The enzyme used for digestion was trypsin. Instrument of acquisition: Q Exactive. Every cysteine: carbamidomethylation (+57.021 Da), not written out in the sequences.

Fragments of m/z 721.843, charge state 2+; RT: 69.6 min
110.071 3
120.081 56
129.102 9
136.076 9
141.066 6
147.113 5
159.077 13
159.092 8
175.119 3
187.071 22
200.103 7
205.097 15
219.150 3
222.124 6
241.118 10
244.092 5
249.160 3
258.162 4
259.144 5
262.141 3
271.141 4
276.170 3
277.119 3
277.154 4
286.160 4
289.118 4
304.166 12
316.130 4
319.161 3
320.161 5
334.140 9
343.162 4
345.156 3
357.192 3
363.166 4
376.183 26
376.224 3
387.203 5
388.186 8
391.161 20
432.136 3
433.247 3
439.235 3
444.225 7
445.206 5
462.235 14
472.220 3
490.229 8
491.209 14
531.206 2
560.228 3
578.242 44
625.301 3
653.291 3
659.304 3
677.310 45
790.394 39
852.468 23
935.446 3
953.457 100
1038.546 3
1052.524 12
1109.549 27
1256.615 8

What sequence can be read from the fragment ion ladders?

Precursor m/z = 721.843, charge = 2+, neutral mass = 1441.671 Da.

y ladder, read from the C-terminal end, beginning with water plus a proton (19.018):
y1 147.113: +128.095 = K
y2 262.141: +115.028 = D
y3 319.161: +57.020 = G
y4 376.183: +57.022 = G
y5 491.209: +115.026 = D
y6 578.242: +87.033 = S
y7 677.310: +99.068 = V
y8 790.394: +113.084 = L/I
y9 953.457: +163.063 = Y
y10 1052.524: +99.067 = V
y11 1109.549: +57.025 = G
y12 1256.615: +147.066 = F
Last y -> MH+ (whole peptide): 186.06 = tentatively W, or A + D, or E + G, order unknown

The b ladder begins at 1.007 (a proton) and is read from the N-terminus:
b 187.071: +186.064 = tentatively W, or A + D, or E + G, order unknown
b 334.140: +147.069 = F
b 391.161: +57.021 = G
b 490.229: +99.068 = V
b 653.291: +163.062 = Y

Sequence with mass gaps: {186.064}FGVYLVSDGGDK. Leu and Ile weigh the same, so both are written L.

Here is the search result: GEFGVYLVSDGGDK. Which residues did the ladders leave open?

The gap of 186.064 is GE, calculated 186.064.
Peptide mass: 1441.673 Da (calculated).

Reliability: 99%
Ions assigned: 120.08 [Imm-F] | 129.10 [y(1)-H2O] | 136.08 [Imm-Y] | 147.11 [y(1)] | 159.08 [a(2)] | 187.07 [b(2)] | 205.10 [FG internal] | 249.16 [YL-CO internal] | 262.14 [y(2)] | 277.12 [EF internal] | 277.15 [YL internal] | 304.17 [FGV internal] | 316.13 [b(3)-H2O] | 319.16 [y(3)] | 320.16 [GVY internal] | 334.14 [b(3)] | 363.17 [a(4)] | 376.18 [y(4)] | 376.22 [VYL internal] | 391.16 [b(4)] | 433.25 [GVYL internal] | 462.24 [a(5)] | 472.22 [b(5)-H2O] | 490.23 [b(5)] | 491.21 [y(5)] | 560.23 [y(6)-H2O] | 578.24 [y(6)] | 625.30 [a(6)] | 653.29 [b(6)] | 659.30 [y(7)-H2O] | 677.31 [y(7)] | 790.39 [y(8)] | 935.45 [y(9)-H2O] | 953.46 [y(9)] | 1052.52 [y(10)] | 1109.55 [y(11)] | 1256.62 [y(12)]